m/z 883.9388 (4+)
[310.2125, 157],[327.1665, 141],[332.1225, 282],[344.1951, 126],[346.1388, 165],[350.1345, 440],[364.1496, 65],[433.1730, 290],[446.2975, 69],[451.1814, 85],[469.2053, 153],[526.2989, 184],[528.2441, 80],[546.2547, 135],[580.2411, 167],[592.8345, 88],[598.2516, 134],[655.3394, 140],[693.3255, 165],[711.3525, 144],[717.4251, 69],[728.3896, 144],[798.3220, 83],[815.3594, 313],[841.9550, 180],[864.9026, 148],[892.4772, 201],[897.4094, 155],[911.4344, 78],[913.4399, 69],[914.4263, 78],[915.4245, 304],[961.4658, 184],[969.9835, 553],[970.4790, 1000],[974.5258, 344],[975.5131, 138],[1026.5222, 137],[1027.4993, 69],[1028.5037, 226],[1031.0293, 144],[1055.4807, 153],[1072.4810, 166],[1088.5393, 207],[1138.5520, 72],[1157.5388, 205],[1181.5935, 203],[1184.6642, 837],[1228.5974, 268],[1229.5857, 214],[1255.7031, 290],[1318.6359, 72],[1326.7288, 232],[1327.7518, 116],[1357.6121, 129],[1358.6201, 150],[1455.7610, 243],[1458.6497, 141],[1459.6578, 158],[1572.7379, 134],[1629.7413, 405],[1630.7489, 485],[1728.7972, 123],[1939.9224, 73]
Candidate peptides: {"ITDANGNEVTGVSVDNYTNLEAAPQEIRDVLSK": "strong, 90%"}
Elemental formula: C149H242N42O57; Monoisotopic mass: 3531.7329 Da; Precursor mass error: -1.9 ppm; Share of listed intensity explained: 30%; Bonds covered: 14 of 32; Residues whose order the peaks leave open: I1-E8, T10-G11, S13-V14, N16-Y17, N19-L20, P24-I27, R28-D29, V30-K33
Annotation: y4 = 446.2975, y10 2+ = 592.8345, y6 = 717.4251, y13 2+ = 728.3896, b8-NH3 = 798.3220, b8 = 815.3594, y15 2+ = 841.9550, y16 2+ = 892.4772, b9-NH3 = 897.4094, b9 = 914.4263, y18 2+ = 1031.0293, b11-NH3 = 1055.4807, b11 = 1072.4810, y19 2+ = 1088.5393, y21 2+ = 1181.5935, y10 = 1184.6642, y11 = 1255.7031, y12 = 1326.7288, y13 = 1455.7610

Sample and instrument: organism=Streptococcus mutans serotype C. Sample conditions: material: cytoplasmic membrane; medium: Terleckyj defined medium; genotype: srtA deletion. Cleavage enzyme: trypsin. The instrument used was Q Exactive HF.